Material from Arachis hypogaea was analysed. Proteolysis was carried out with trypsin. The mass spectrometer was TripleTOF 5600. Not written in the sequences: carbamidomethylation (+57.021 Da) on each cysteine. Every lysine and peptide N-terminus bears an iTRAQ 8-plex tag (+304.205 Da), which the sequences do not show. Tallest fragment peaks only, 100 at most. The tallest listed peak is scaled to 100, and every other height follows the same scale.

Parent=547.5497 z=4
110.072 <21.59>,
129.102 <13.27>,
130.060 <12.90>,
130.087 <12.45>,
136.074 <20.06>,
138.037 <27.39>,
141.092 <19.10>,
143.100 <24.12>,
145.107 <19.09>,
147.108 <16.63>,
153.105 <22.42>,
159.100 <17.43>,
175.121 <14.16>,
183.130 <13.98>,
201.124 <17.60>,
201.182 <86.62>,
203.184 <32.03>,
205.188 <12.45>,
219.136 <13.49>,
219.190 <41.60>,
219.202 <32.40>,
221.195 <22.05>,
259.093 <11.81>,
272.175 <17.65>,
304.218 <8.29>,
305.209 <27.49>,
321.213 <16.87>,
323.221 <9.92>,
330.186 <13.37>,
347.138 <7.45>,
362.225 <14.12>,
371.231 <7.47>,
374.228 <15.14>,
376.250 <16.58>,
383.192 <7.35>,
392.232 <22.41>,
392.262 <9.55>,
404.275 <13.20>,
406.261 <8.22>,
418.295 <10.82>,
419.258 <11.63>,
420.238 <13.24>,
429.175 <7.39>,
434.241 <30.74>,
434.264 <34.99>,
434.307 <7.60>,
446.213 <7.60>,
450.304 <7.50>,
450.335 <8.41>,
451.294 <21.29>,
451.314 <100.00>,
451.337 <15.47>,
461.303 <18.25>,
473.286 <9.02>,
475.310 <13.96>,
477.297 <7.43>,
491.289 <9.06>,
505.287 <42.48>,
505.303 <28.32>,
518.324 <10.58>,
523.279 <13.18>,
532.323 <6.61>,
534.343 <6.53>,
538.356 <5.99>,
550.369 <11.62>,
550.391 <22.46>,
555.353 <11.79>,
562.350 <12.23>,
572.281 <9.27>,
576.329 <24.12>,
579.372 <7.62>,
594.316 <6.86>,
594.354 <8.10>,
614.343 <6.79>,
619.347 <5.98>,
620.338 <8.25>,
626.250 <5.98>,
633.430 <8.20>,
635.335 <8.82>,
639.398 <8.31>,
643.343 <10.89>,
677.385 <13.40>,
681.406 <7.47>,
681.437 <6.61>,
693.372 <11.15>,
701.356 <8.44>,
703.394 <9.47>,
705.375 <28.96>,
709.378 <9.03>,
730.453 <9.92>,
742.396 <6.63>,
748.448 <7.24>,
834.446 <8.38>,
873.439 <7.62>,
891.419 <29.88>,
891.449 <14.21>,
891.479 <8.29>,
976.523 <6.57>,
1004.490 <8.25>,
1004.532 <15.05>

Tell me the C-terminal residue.
The residue is lysine (K).

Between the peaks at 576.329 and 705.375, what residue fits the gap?
Measured gap 129.046 versus residue mass 129.043: a match to glutamate (E).

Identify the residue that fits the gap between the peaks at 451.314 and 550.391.
The step is 99.077; valine (V) has residue mass 99.068 and matches it.

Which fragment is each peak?
451.31	y1 +K
550.39	y2 +V
681.44	y3 +M
677.39	y10++
434.26	b1 +E
505.29	b2 +A
576.33	b3 +A
705.38	b4 +E
891.45	b6 +EG
1004.53	b7 +L
873.44	b6-H2O
406.26	a1
477.30	a2
347.14	int SQM
371.23	int GLIS
446.21	int SQMV

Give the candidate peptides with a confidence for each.
EAAEEGLISSSQMVK - 0.99

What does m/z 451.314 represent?
m/z 451.314 is due to y1, that is, the last residue (K), charge 1+.

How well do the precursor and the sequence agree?
The calculated m/z comes out at 547.5501, for an error of -0.8 ppm.

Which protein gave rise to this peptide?
MI domain-containing protein (Ahy_B01g054119, A0A445ATC1), residues 349 to 363 (not unique: other genes encoding it, 1).

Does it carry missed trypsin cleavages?
No, none.